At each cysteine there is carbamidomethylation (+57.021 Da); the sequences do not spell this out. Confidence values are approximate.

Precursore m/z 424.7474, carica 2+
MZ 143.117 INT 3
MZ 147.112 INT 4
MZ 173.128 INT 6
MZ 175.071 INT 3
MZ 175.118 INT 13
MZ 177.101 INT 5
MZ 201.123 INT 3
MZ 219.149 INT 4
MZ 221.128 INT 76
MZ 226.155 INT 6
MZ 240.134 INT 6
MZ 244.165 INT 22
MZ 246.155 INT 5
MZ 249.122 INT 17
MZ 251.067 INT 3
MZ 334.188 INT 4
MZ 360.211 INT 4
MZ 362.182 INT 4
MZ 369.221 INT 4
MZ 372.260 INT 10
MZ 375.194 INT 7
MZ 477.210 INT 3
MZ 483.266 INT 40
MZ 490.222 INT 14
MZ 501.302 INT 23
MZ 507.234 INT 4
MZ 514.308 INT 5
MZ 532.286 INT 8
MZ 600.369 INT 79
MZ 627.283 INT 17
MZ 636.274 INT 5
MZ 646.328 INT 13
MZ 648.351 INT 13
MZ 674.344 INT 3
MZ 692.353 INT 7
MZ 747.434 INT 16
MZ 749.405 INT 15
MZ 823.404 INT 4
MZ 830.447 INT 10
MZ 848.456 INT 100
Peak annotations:
147.112 y1 +K
600.369 y5
747.434 y6 +F
249.122 b2 +TF
221.128 a2
Assignment: TFKIPDK
Conf.: more likely than not, 70%
Lower-ranked matches: none

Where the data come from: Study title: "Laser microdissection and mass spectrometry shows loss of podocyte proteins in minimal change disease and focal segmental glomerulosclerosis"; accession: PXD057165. Organism: Homo sapiens. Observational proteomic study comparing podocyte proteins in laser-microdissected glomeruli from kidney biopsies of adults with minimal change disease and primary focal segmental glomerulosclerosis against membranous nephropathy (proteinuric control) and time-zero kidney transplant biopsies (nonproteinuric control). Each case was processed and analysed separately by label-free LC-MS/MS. Recorded for this sample: material: kidney glomeruli (laser-microdissected, FFPE biopsy); clinical group: membranous nephropathy. Peptides were produced with trypsin as the protease. What were the spectra measured on? Q Exactive.